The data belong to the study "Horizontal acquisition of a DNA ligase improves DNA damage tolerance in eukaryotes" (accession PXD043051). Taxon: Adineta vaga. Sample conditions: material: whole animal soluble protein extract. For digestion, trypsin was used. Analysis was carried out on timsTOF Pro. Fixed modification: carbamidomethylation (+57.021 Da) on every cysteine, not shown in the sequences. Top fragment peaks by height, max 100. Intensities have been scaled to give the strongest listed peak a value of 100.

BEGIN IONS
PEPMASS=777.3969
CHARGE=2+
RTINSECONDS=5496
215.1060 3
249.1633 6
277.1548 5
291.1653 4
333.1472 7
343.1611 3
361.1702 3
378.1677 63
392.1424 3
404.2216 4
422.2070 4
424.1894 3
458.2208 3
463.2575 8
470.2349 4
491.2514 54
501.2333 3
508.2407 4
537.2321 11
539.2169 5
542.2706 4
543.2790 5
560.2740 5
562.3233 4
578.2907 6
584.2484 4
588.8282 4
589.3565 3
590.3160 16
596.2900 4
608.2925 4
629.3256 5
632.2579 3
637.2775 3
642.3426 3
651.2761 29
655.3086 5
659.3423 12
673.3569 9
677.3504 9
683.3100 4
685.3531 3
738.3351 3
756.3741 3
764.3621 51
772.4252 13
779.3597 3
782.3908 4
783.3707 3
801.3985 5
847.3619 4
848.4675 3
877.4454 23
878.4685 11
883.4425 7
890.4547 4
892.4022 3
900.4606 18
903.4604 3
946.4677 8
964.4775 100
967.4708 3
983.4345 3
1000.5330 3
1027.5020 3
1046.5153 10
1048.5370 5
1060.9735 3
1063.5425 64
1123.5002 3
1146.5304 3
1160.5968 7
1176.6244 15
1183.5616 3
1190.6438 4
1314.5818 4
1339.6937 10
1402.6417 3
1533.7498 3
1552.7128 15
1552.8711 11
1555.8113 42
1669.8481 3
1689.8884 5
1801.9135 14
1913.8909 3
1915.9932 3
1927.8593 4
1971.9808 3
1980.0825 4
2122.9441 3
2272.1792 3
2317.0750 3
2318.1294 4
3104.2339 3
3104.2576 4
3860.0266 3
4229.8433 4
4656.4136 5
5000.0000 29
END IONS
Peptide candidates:
- DVYLVSILNDMSGK (toss-up)
- DVYLVSLLNDMSGK (toss-up)
Mass alone cannot separate the I and L versions.
Precursor neutral mass: 1552.779 Da
Fragment matches (first sequence):
| m/z | ion |
|---|---|
| 964.48 | y9 |
| 1063.54 | y10 |
| 378.17 | b3 |
| 491.25 | b4 |
| 764.36 | y7 |
| 651.28 | y6 |
| 877.45 | y8 |
| 590.32 | b5 |
| 1176.62 | y11 |
| 772.43 | b7-H2O |
| 659.34 | b6-H2O |
| 537.23 | y5 |
| 1046.52 | y10-NH3 |
| 1339.69 | y12 |
| 677.35 | b6 |
| 463.26 | a4 |
| 946.47 | y9-H2O |
| 277.15 | internal YL |
| 562.32 | a5 |
| 422.21 | y4 |
| 291.17 | y3 |
| 588.83 | y11 2+ |
| 215.11 | b2 |
| 343.16 | internal LND |
| 1000.53 | b9-NH3 |